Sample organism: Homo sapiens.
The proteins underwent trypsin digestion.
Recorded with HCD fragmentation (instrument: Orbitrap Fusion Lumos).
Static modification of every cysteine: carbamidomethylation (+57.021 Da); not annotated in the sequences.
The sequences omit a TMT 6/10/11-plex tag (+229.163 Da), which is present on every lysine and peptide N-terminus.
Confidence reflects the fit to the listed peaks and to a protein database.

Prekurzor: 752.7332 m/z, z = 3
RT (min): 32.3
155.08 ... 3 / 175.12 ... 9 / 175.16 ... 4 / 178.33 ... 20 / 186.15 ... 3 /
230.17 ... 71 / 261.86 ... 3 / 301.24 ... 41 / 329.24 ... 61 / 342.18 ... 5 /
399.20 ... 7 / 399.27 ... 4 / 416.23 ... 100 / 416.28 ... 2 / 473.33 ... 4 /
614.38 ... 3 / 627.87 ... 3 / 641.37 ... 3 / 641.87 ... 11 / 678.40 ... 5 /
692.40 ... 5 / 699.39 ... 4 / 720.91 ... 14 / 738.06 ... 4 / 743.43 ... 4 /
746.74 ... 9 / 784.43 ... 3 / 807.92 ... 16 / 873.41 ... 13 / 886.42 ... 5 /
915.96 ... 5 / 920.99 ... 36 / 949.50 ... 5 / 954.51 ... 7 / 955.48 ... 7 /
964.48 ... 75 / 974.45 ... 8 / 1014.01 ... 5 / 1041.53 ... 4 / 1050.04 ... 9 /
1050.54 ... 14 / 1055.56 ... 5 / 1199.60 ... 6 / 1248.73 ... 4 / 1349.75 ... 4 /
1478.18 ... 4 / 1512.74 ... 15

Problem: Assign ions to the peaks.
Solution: {"y_1": 175.12, "y_4": 416.23, "y_9": 873.41, "y_10": 974.45, "y_14++": 807.92, "y_16++": 915.96, "y_17++": 964.48, "b_1": 329.24, "b_5": 699.39, "b_8++": 641.87, "b_9++": 692.40, "b_14++": 920.99, "b_15++": 949.50, "b_17++": 1041.53, "y_3-NH3": 342.18, "y_4-NH3": 399.20, "y_17-H2O++": 955.48, "a_1": 301.24, "precursor-H2O+++": 746.74, "internal GP": 155.08, "tag ion": 230.17}

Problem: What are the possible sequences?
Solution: VPSEGPKETPSSAN[Deamidated]GPSR [almost certain, 99%]

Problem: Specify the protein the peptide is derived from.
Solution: BAG family molecular chaperone regulator 3 (BAG3, O95817), residues 54 to 71.

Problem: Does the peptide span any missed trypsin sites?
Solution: 1, namely after K7.

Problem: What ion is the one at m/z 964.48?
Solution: Ion y_17++ is the peak at m/z 964.48: the last 17 residues (PSEGPKETPSSANGPSR), charge 2+.

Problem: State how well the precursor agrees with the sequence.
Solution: The theoretical value, m/z 752.7339, yields a relative error of -1.0 ppm.